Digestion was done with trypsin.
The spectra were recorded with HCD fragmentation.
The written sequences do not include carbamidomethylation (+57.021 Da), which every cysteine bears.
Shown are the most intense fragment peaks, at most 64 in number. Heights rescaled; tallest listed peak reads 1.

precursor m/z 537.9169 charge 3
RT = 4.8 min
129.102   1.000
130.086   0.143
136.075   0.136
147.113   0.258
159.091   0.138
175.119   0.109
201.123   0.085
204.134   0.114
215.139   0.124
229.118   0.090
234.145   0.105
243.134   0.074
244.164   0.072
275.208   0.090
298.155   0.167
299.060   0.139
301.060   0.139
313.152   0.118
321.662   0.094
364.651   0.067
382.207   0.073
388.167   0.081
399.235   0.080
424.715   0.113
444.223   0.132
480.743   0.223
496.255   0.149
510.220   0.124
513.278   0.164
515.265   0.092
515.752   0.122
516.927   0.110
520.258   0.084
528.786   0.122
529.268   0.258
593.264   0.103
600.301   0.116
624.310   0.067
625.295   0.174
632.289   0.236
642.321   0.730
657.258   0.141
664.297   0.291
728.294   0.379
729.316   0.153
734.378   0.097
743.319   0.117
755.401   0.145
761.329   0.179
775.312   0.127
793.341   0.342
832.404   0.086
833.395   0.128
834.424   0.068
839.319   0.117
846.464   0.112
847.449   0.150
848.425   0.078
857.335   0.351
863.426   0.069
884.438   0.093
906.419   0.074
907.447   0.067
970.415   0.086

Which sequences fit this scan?
KAAQNELEAM[+15.9949]M[+15.9949]ESK
Match confidence: 0.99
Not ruled out: nothing close

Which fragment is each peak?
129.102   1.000 [y1-H2O]
130.086   0.143 [y1-NH3]
136.075   0.136 [?]
147.113   0.258 [y1]
159.091   0.138 [?]
175.119   0.109 [?]
201.123   0.085 [?]
204.134   0.114 [?]
215.139   0.124 [?]
229.118   0.090 [?]
234.145   0.105 [y2]
243.134   0.074 [?]
244.164   0.072 [?]
275.208   0.090 [?]
298.155   0.167 [?]
299.060   0.139 [?]
301.060   0.139 [?]
313.152   0.118 [b6-NH3++]
321.662   0.094 [b6++]
364.651   0.067 [y6++]
382.207   0.073 [b4-NH3]
388.167   0.081 [?]
399.235   0.080 [b4]
424.715   0.113 [?]
444.223   0.132 [?]
480.743   0.223 [?]
496.255   0.149 [b5-NH3]
510.220   0.124 [y4]
513.278   0.164 [b5]
515.265   0.092 [?]
515.752   0.122 [?]
516.927   0.110 [?]
520.258   0.084 [?]
528.786   0.122 [?]
529.268   0.258 [?]
593.264   0.103 [?]
600.301   0.116 [?]
624.310   0.067 [b6-H2O]
625.295   0.174 [b6-NH3]
632.289   0.236 [?]
642.321   0.730 [b6]
657.258   0.141 [y5]
664.297   0.291 [y6-CH4SO]
728.294   0.379 [y6]
729.316   0.153 [?]
734.378   0.097 [?]
743.319   0.117 [?]
755.401   0.145 [b7]
761.329   0.179 [?]
775.312   0.127 [?]
793.341   0.342 [y7-CH4SO]
832.404   0.086 [?]
833.395   0.128 [?]
834.424   0.068 [?]
839.319   0.117 [y7-H2O]
846.464   0.112 [?]
847.449   0.150 [?]
848.425   0.078 [?]
857.335   0.351 [y7]
863.426   0.069 [?]
884.438   0.093 [b8]
906.419   0.074 [y8-CH4SO]
907.447   0.067 [?]
970.415   0.086 [y8]

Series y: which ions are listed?
y1, y2, y4, y5, y6, y7 and y8.

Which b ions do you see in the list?
b4, b5, b6, b7 and b8.

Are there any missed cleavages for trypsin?
No cut occurred after K1, so the count is 1.